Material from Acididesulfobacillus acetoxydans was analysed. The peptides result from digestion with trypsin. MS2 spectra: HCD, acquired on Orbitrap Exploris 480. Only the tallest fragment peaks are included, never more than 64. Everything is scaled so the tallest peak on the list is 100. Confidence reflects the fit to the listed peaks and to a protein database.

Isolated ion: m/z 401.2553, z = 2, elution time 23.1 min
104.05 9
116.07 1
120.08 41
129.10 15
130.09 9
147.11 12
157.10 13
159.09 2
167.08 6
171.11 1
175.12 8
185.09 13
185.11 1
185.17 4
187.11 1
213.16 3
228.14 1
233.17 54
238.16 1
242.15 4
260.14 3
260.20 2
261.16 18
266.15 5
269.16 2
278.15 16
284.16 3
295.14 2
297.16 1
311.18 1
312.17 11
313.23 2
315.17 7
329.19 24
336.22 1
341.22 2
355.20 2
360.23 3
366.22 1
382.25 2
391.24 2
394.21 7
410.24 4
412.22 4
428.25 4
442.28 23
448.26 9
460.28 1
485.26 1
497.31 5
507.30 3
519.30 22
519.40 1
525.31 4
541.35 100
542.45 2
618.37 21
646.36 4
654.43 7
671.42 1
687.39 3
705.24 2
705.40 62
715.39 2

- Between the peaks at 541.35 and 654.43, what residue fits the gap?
  That is a gap of 113.08, so it matches leucine or isoleucine (L/I) (residue mass 113.08).

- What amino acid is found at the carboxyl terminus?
  Arginine, R.

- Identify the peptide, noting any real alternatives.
  FIVLPGR
Certainty: 98%

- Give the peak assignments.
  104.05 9 ?
116.07 1 ?
120.08 41 immonium F
129.10 15 ?
130.09 9 ?
147.11 12 ?
157.10 13 ?
159.09 2 ?
167.08 6 ?
171.11 1 ?
175.12 8 y(1)
185.09 13 ?
185.11 1 ?
185.17 4 internal IV-CO
187.11 1 ?
213.16 3 internal IV
228.14 1 ?
233.17 54 a(2)
238.16 1 ?
242.15 4 ?
260.14 3 ?
260.20 2 ?
261.16 18 b(2)
266.15 5 ?
269.16 2 ?
278.15 16 ?
284.16 3 ?
295.14 2 ?
297.16 1 ?
311.18 1 ?
312.17 11 y(3)-NH3
313.23 2 ?
315.17 7 ?
329.19 24 y(3)
336.22 1 ?
341.22 2 ?
355.20 2 ?
360.23 3 b(3)
366.22 1 ?
382.25 2 ?
391.24 2 ?
394.21 7 ?
410.24 4 ?
412.22 4 ?
428.25 4 ?
442.28 23 y(4)
448.26 9 ?
460.28 1 ?
485.26 1 ?
497.31 5 ?
507.30 3 ?
519.30 22 ?
519.40 1 ?
525.31 4 ?
541.35 100 y(5)
542.45 2 ?
618.37 21 ?
646.36 4 ?
654.43 7 y(6)
671.42 1 ?
687.39 3 ?
705.24 2 ?
705.40 62 ?
715.39 2 ?

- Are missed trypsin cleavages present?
  No missed cleavages.